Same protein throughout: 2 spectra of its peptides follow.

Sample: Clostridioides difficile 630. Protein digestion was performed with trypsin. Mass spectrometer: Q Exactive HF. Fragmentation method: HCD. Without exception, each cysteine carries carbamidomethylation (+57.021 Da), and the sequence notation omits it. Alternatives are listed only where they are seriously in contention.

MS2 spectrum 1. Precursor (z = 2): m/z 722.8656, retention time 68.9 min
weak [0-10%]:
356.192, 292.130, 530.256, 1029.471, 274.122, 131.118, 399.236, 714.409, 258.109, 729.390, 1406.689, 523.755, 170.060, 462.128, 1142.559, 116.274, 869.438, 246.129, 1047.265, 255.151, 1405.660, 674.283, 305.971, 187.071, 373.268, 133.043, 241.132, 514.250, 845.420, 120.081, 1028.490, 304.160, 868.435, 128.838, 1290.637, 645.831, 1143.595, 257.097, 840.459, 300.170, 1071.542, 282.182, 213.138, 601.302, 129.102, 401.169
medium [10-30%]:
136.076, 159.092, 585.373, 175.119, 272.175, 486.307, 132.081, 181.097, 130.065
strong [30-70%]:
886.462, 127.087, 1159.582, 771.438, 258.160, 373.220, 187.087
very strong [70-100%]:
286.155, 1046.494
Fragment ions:
175.12  y(1)
373.22  y(3)
486.31  y(4)
585.37  y(5)
714.41  y(6)
771.44  y(7)
886.46  y(8)
1046.49  y(9)
523.76  y(9)²⁺
1159.58  y(10)
286.16  b(2)
399.24  b(3)
356.19  y(3)-NH3
869.44  y(8)-NH3
1028.49  y(9)-H2O
1029.47  y(9)-NH3
1142.56  y(10)-NH3
258.16  a(2)
187.07  internal-GE
246.13  internal-IC-CO
272.18  internal-WI-CO
274.12  internal-IC
300.17  internal-WI
401.17  internal-N[Deamidated]GEV
462.13  internal-CN[Deamidated]GE
133.04  imm. C(cam)
159.09  imm. W
Proposed sequence: VWICN[Deamidated]GEVLPTR
Probability: 98%

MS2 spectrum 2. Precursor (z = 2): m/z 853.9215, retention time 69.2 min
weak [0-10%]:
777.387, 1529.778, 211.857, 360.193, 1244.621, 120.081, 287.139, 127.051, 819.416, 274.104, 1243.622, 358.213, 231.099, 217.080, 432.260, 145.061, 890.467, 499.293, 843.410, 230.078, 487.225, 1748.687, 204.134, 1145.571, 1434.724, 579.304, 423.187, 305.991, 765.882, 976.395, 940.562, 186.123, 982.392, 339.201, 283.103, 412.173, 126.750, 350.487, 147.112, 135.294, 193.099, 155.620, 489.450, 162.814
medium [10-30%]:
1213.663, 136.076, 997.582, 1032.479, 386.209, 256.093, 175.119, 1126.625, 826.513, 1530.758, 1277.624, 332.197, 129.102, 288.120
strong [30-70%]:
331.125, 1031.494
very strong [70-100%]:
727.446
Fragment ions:
175.12  y(1)
727.45  y(6)
826.51  y(7)
940.56  y(8)
997.58  y(9)
499.29  y(9)²⁺
1126.63  y(10)
1213.66  y(11)
145.06  b(1)
274.10  b(2)
331.13  b(3)
256.09  b(2)-H2O
217.08  internal-SE
339.20  internal-PLQ
136.08  imm. Y
Proposed sequence: [Carbamyl]-TEGYSEGNVPLQTLR
Probability: 90%

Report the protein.
Small ribosomal subunit protein uS3 (rpsC, Q18CG5).

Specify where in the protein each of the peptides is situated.
TEGYSEGNVPLQTLR (166-180), VWICNGEVLPTR (201-212).

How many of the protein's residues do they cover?
10% of the protein: 27 of 271 residues.